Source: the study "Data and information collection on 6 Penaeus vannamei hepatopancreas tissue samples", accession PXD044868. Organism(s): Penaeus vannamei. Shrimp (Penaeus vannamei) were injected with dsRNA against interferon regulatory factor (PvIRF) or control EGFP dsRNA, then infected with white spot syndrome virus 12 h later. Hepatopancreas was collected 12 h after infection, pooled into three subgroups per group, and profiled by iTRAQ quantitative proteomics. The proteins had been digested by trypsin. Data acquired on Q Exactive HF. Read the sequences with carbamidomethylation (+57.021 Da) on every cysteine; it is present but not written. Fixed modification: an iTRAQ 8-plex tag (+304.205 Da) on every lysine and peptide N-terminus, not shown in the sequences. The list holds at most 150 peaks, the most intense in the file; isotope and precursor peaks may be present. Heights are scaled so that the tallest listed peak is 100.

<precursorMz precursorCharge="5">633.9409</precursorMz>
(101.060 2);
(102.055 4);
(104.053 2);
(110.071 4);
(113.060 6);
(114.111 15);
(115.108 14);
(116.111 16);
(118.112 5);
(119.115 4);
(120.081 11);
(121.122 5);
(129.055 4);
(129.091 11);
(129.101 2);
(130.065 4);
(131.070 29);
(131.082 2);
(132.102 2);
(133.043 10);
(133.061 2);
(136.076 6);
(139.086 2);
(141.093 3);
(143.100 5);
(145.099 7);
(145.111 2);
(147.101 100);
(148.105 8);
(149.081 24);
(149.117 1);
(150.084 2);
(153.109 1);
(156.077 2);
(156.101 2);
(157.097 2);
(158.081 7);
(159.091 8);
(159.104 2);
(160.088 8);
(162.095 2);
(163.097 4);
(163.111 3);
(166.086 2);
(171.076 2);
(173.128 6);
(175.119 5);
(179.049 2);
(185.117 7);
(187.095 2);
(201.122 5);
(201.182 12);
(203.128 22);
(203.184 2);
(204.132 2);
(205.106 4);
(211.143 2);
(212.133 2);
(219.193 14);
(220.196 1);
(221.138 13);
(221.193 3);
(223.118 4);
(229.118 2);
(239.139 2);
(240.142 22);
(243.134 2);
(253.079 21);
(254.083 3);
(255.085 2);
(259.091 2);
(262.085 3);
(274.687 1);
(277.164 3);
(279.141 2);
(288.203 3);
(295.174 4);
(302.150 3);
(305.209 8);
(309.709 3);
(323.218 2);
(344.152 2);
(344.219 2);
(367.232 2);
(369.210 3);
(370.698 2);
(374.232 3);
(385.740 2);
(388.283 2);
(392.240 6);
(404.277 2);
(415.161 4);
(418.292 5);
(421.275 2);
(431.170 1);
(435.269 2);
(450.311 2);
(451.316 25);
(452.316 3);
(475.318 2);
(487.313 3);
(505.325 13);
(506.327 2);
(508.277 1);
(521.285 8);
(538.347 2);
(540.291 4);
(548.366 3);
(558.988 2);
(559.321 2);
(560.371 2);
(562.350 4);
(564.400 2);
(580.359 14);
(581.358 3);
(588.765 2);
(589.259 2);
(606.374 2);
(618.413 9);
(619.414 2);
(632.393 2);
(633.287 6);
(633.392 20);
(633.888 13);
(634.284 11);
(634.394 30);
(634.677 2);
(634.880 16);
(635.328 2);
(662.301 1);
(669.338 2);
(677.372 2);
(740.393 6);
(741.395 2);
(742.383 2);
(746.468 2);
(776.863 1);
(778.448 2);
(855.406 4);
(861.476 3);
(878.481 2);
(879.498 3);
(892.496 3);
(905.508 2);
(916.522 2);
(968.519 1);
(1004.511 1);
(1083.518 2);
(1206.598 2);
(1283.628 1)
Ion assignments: 102.055 (Imm-E), 114.111 (reporter), 115.108 (reporter), 116.111 (reporter), 118.112 (reporter), 119.115 (reporter), 121.122 (reporter), 133.043 (Imm-C(cam)), 370.698 (y(3) 2+), 392.240 (b(1)), 451.316 (y(1)), 452.316 (y(1) M+1), 487.313 (b(2)-H2O), 505.325 (b(2)), 506.327 (b(2) M+1), 562.350 (y(2)-H2O), 580.359 (y(2)), 581.358 (y(2) M+1), 618.413 (b(3)), 619.414 (b(3) M+1), 740.393 (y(3)), 741.395 (y(3) M+1), 778.448 (b(4)), 861.476 (b(5)-H2O), 879.498 (b(5)), 892.496 (b(10) 2+), 1083.518 (y(6)), 1283.628 (y(8))
Hits:
1. SILCTVEDEKVSIDDLCEK [very strong]
Mods: only the fixed ones
Chemical formula: C114[13C]21H229N32[15N]3O46S2
Precursor error: -1.0 ppm
Explained intensity: 21%
Bonds covered: 11 of 18
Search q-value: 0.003
Protein match: Elongation factor 1-delta protein (C7M84_015318, A0A3R7LWV0)
Position in protein: 310-328
Protein's organism: Penaeus vannamei
Precursor neutral mass: 3164.668 Da
Order taken from the database: V6-K10, S12-I13, D14-L16